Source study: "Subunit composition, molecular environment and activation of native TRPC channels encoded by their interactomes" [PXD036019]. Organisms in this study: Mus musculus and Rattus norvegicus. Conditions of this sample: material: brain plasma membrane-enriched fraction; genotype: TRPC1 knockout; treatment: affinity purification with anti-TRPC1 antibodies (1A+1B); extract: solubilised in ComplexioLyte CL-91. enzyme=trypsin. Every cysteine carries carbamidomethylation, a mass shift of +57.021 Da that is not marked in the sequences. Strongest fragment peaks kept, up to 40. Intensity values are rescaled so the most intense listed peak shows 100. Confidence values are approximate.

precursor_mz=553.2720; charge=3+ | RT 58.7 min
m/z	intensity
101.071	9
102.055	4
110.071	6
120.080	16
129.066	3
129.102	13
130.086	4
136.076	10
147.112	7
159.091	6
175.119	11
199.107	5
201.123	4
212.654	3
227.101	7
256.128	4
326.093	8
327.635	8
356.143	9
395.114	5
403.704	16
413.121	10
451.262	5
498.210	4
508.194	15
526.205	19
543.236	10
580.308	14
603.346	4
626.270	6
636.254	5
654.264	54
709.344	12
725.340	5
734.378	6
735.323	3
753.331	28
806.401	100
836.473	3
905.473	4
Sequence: [Formyl]-HCSLQVVPEEIYR (probable)
PTMs: formylation on the N-terminus
Chemical formula: C72H112N20O23S
Precursor error: +0.7 ppm
Bond coverage: 10 of 12
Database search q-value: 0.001
Stretches of unproven order: H1-C2, I11-Y12
Peak annotations:
101.071 Imm-Q
102.055 Imm-E
110.071 Imm-H
136.076 Imm-Y
175.119 y1
199.107 internal PE-28
201.123 internal SL
227.101 internal PE
326.093 b2
327.635 b5^2
356.143 internal PEE
395.114 b3-18
403.704 y6^2
413.121 b3
451.262 y3
498.210 a4
508.194 b4-18
526.205 b4
580.308 y4
626.270 a5
636.254 b5-18
654.264 b5
709.344 y5
725.340 a6
735.323 b6-18
753.331 b6
806.401 y6
905.473 y7